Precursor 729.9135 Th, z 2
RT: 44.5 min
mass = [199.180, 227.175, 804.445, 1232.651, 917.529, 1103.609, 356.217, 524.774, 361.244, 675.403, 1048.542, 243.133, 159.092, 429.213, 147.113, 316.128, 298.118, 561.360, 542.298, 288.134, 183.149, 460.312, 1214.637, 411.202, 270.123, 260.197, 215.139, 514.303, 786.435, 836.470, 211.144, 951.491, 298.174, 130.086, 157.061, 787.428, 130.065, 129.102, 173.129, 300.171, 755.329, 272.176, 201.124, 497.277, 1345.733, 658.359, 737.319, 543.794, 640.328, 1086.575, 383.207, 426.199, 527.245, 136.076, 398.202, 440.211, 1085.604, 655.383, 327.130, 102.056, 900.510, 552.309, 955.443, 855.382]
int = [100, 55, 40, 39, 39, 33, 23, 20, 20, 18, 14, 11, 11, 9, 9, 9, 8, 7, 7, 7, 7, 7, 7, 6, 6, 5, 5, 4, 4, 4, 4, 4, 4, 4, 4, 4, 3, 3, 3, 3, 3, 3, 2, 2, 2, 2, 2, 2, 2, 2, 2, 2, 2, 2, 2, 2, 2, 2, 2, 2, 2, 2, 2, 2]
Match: LIEWLENTVTLK (high)
PTMs: none
Chemical formula: C68H111N15O20
Monoisotopic mass: 1457.8130 Da
Protein: DNA-dependent protein kinase catalytic subunit (PRKDC, P78527)
Position in protein: 3802-3813
Fragment matches: {"102.056": "immonium E", "129.102": "y1-H2O", "130.086": "y1-NH3", "147.113": "y1", "159.092": "immonium W", "173.129": "internal-TV-CO", "199.180": "a2", "201.124": "internal-TV", "215.139": "internal-TL", "227.175": "b2", "243.133": "internal-IE", "260.197": "y2", "272.176": "internal-WL-CO", "288.134": "internal-EW-CO", "298.118": "internal-EW-H2O", "300.171": "internal-WL", "316.128": "internal-EW", "356.217": "b3", "361.244": "y3", "411.202": "internal-IEW-H2O", "429.213": "internal-IEW", "460.312": "y4", "514.303": "a4", "542.298": "b4", "543.794": "y9-NH3²⁺", "552.309": "y9²⁺", "561.360": "y5", "655.383": "b5", "675.403": "y6", "786.435": "y7-H2O", "804.445": "y7", "900.510": "y8-NH3", "917.529": "y8", "1085.604": "y9-H2O", "1086.575": "y9-NH3", "1103.609": "y9", "1214.637": "y10-H2O", "1232.651": "y10", "1345.733": "y11"}

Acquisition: Sample origin: Homo sapiens. Recorded for this sample: run type: fraction series; strain: Hep3B; material: cells; health: hepatocellular carcinoma; method: Q Exactive, data-dependent LC-MS/MS; fraction: fraction 17. How were the ions fragmented? By HCD.